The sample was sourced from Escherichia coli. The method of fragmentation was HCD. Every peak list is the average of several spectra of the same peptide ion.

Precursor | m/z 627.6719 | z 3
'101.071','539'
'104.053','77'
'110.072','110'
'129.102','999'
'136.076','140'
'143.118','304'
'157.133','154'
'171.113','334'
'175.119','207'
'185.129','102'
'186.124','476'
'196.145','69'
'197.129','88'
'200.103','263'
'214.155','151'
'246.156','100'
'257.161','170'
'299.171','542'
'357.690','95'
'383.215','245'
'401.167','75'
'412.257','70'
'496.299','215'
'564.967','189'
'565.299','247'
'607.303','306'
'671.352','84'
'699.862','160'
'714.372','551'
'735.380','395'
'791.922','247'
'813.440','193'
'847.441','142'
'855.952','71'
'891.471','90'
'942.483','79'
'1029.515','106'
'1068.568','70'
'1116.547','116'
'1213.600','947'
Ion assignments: 175.119 [y1 +R] | 246.156 [y2 +A] | 383.215 [y3 +H] | 496.299 [y4 +I] | 714.372 [y6 +SM] | 357.690 [y6^2+] | 813.440 [y7 +V] | 942.483 [y8 +E] | 1029.515 [y9 +S] | 1116.547 [y10 +S] | 1213.600 [y11 +P] | 607.303 [y11^2+] | 671.352 [y12^2+ +K] | 699.862 [y13^2+ +G] | 735.380 [y14^2+ +A] | 791.922 [y15^2+ +I] | 855.952 [y16^2+ +Q] | 891.471 [y17^2+ +A] | 171.113 [b2 +VA] | 299.171 [b3 +Q] | 412.257 [b4 +I] | 1068.568 [b11] | 847.441 [y16-NH3^2+] | 143.118 [a2] | 157.133 [internal IA-CO] | 185.129 [internal IA] | 186.124 [internal GK] | 200.103 [internal AQ] | 257.161 [internal AGK] | 401.167 [internal PSSE] | 101.071 [Q immonium] | 104.053 [M immonium] | 110.072 [H immonium]
Likeliest peptide: VAQIAGKPSSEVSMIHAR (0.99)
Modifications: none
Calculated mass: 1879.9938 Da
Explained intensity: 80%
Source protein: Osmotically-inducible putative lipoprotein OsmE (osmE, P0ADB1)
Residues: 48-65
Order taken from the database: S13-M14